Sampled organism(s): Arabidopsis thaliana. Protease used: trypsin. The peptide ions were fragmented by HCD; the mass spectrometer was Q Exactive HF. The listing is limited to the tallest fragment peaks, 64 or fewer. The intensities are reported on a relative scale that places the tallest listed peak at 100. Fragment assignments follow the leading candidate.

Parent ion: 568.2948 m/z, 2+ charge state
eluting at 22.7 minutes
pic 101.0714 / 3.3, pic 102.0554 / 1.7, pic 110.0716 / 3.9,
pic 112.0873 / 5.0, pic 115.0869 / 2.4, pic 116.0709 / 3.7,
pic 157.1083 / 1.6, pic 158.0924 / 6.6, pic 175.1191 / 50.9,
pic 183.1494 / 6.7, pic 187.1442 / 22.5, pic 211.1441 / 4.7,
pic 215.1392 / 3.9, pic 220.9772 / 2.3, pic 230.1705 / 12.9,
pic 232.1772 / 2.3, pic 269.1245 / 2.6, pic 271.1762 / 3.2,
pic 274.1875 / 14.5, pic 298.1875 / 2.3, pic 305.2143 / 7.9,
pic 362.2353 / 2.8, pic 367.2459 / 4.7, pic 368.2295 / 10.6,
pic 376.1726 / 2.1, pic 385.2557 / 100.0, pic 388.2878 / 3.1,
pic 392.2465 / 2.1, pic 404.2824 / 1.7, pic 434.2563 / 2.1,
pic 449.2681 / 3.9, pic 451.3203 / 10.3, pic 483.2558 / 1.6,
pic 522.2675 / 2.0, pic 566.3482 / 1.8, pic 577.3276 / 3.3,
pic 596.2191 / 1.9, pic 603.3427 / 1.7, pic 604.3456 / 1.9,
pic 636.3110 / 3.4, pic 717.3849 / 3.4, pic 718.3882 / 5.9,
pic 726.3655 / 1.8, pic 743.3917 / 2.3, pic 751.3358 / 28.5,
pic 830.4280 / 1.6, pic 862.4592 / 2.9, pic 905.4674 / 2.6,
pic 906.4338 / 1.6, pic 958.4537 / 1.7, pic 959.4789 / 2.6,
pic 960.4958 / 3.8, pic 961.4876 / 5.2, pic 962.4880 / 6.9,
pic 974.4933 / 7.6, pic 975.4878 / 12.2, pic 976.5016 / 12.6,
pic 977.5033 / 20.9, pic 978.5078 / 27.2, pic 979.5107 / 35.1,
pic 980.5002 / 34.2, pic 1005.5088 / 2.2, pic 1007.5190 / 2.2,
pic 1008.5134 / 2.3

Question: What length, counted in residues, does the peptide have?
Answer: 7 residues.

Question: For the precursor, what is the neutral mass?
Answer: 1134.575 Da, the result of (m/z minus 1.00728) times 2.

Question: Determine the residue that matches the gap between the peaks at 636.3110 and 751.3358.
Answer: Here the gap is 115.0248, a match for aspartate (D) with its residue mass of 115.0269.

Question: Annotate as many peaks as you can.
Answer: 175.1191 = y_1 +R, 385.2557 = y_3 +PI, 362.2353 = b_1 +(tmtpro)-G, 522.2675 = b_2 +C(cam), 636.3110 = b_3 +N, 751.3358 = b_4 +D, 157.1083 = y_1-18, 158.0924 = y_1-17, 271.1762 = y_2-17, 367.2459 = y_3-18, 368.2295 = y_3-17, 483.2558 = y_4-17, 112.0873 = imm. R-17, 305.2143 = tag ion

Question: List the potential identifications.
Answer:
1. (tmtpro)-GC(cam)NDPIR (prob. 95%)

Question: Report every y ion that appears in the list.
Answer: y1 and y3.

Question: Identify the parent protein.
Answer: Peptide methionine sulfoxide reductase A1 (MSRA1, Q9FKF7), residues 193 to 199; the same sequence is also encoded elsewhere (other genes: 6).